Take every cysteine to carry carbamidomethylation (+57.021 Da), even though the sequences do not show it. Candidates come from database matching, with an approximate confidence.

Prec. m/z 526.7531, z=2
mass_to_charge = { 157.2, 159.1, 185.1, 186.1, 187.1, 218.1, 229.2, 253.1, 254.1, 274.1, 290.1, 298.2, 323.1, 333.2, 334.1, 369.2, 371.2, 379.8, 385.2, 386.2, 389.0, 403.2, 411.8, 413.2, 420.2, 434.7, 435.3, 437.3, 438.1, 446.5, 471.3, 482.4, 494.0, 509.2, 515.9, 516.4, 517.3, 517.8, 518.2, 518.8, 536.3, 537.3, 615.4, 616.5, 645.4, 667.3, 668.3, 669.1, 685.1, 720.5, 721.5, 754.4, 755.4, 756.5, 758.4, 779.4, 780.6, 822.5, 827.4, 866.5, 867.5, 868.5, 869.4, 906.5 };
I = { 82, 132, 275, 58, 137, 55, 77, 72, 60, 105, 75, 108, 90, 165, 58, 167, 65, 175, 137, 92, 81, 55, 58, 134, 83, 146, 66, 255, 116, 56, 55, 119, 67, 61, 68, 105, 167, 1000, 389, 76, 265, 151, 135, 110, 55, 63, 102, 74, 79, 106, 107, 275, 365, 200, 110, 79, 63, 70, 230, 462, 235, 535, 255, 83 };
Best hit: DASDFALWK, confident, 99%
PTMs: none | Molecular formula: C49H69N11O15 | Precursor error: -5.5 ppm | Explained intensity: 30% | Bonds covered: 5 of 8 | From protein: cysteine--tRNA ligase (AB1Y20_019491, A0AB34JUA8) | Position in protein: 344-352
Marked peaks: 333.2: y2+, 517.3: y4+, 779.4: y6+, 866.5: y7+, 187.1: b2+, 274.1: b3+, 536.3: b5+, 720.5: b7+, 906.5: b8+, 371.2: b4-H2O+, 517.8: parent-H2O++, 867.5: y7+ iso1

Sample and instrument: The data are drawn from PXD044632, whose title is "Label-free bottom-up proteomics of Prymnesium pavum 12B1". The material is from Prymnesium parvum. Experimental condition: strain: 12B1; material: lyophilized cell pellet; extract: tryptic peptides (urea/SDS lysate). Enzyme used for proteolysis: trypsin. Instrument and fragmentation method: Orbitrap Fusion, CID. Low-resolution MS/MS; allow 0.5 m/z on fragment masses.